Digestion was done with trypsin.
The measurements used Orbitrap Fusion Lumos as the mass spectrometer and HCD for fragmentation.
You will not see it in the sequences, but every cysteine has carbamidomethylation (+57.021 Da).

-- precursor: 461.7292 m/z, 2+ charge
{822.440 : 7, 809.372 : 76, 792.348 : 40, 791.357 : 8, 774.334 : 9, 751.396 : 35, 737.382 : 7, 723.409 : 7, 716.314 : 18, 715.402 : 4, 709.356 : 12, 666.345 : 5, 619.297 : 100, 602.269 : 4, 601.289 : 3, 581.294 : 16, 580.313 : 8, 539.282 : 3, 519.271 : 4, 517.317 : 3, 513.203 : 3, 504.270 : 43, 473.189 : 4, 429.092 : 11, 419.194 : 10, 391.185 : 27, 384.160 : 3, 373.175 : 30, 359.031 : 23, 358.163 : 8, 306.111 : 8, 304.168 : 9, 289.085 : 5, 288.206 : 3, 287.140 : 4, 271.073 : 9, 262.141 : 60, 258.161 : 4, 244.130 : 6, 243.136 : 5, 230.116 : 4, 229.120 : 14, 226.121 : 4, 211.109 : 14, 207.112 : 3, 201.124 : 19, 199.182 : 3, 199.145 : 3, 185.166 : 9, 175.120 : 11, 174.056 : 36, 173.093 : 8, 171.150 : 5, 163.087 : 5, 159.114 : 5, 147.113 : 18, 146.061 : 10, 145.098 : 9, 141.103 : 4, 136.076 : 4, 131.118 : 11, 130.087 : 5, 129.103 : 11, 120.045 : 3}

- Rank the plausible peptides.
  1. IW(+3.99)DLEDK [highly likely, 90%]

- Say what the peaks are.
  y1-H2O 129.10 | y1-NH3 130.09 | y1 147.11 | int DL-CO 201.12 | int DL 229.12 | int LE 243.14 | y2-H2O 244.13 | y2 262.14 | b2 304.17 | int W(+3.99)D 306.11 | int DLE 358.16 | y3-H2O 373.18 | y3 391.19 | b3 419.19 | int DLED 473.19 | y4 504.27 | y5-H2O 601.29 | y5-NH3 602.27 | y5 619.30 | y6-H2O 791.36 | y6-NH3 792.35 | y6 809.37

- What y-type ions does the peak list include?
  y1, y2, y3, y4, y5 and y6.